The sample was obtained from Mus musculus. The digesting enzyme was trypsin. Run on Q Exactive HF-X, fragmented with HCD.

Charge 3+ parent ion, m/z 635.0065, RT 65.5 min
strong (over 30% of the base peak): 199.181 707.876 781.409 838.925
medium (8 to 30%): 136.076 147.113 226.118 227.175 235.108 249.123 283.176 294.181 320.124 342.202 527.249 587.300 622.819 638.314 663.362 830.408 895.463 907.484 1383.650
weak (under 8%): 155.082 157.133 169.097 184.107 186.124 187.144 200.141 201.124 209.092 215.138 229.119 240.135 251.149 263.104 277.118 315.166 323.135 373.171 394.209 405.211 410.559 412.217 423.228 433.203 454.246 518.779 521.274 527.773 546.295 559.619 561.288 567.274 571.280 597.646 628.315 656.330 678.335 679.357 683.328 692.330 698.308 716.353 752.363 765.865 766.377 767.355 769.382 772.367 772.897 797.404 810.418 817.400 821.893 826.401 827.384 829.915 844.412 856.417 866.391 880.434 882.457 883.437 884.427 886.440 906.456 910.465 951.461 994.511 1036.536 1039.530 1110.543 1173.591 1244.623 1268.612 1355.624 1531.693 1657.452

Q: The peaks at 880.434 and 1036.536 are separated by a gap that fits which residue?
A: Gap: 156.102 | Match: arginine (R) | Residue mass: 156.101

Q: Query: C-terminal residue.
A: Lysine, i.e. K.

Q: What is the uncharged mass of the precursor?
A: Mass (neutral) 1901.998 Da, computed as (m/z − 1.00728) × 3.

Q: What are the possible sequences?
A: LIDFGIAHRIEAGSEFK 0.99

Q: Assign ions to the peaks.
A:
147.113  y1
294.181  y2
423.228  y3
567.274  y5
638.314  y6
767.355  y7
880.434  y8
1036.536  y9
518.779  y9++
1173.591  y10
587.300  y10++
1244.623  y11
622.819  y11++
679.357  y12++
707.876  y13++
781.409  y14++
521.274  y14+++
838.925  y15++
559.619  y15+++
895.463  y16++
227.175  b2
342.202  b3
546.295  b5
405.211  y3-H2O
772.897  y14-NH3++
829.915  y15-H2O++
830.408  y15-NH3++
199.181  a2
201.124  internal ID-CO
229.119  internal ID
235.108  internal DF-CO
249.123  internal EF-CO
263.104  internal DF
277.118  internal EF
320.124  internal DFG